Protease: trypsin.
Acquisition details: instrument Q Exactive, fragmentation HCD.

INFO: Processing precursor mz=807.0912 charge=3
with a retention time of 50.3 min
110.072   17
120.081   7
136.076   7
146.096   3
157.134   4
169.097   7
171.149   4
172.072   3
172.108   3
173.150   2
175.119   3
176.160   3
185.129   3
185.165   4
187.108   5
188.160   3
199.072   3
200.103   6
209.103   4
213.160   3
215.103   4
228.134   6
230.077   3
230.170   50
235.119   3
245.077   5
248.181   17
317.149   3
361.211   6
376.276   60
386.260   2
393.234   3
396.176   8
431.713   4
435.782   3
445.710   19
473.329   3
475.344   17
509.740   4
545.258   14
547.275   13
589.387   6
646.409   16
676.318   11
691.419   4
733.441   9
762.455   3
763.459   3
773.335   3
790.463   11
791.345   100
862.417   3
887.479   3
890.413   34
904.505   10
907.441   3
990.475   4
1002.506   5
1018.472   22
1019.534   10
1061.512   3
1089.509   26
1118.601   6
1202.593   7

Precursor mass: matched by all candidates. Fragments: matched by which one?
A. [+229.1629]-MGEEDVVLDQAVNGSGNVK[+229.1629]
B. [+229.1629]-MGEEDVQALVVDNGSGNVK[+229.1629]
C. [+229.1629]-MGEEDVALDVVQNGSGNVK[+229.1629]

[+229.1629]-MGEEDVQALVVDNGSGNVK[+229.1629], labeled B.

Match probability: 99%
Ion assignments: y1 376.276, y2 475.344, y3 589.387, y4 646.409, y5 733.441, y6 790.463, y7 904.505, y8 1019.534, y9 1118.601, b1 361.211, b3 547.275, b4 676.318, b5 791.345, b6 890.413, b7 1018.472, b8 1089.509, b9 1202.593, y7-NH3 887.479, y8-NH3 1002.506, b5-H2O 773.335, a6 862.417, a7 990.475, a8 1061.512, internal-AL-CO 157.134, internal-NG 172.072, internal-QA-CO 172.108, internal-AL 185.129, internal-LV-CO 185.165, internal-DV-CO 187.108, internal-QA 200.103, internal-LV 213.160, internal-DV 215.103, internal-VQ 228.134, internal-DN 230.077, internal-ED 245.077, whole tag 230.170